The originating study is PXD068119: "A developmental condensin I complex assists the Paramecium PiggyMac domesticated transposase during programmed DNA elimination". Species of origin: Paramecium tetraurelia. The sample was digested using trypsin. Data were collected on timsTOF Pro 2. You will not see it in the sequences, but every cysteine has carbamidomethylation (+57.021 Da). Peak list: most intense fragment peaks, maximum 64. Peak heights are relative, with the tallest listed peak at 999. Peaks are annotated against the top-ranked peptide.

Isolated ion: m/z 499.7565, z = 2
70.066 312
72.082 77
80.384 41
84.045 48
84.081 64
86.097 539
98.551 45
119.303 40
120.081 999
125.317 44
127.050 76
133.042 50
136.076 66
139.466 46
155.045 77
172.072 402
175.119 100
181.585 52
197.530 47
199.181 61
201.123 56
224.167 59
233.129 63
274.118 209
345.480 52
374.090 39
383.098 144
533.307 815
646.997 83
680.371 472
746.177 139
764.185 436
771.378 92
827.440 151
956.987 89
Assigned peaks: 175.119 y_1, 533.307 y_5, 680.371 y_6, 827.440 y_7, 172.072 b_2, 155.045 b_2-NH3, 201.123 internal VT, 72.082 Imm-V, 120.081 Imm-F
Top hit: GNFFSAVTR 0.99
Chemical formula: C45H67N13O13 | Monoisotopic mass: 997.4981 Da | Mass error: +0.3 ppm | Neutral mass: 997.498 Da | Residues whose order the peaks leave open: G1-N2, S5-T8